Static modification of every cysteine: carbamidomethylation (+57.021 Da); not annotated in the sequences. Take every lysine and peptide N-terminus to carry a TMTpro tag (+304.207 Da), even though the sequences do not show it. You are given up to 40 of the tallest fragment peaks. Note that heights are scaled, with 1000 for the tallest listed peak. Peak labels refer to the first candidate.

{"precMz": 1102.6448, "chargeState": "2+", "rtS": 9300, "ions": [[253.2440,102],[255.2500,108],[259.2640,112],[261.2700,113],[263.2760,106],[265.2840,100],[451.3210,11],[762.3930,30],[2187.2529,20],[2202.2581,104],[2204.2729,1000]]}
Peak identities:
451.3210 y1 +K
762.3930 b4
2204.2729 precursor
Best candidate: DQVDPAVQELLQLK
Conf.: tentative, 60%

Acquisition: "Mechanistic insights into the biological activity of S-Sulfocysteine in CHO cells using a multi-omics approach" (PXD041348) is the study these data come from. Material from Cricetulus griseus was analysed. Conditions of this sample: run type: fraction series; strain: CHO-K1 GS; material: cells; extract: tryptic peptides, high pH reversed-phase fraction; fraction: fraction 3. The digesting enzyme was trypsin. Instrument: timsTOF Pro.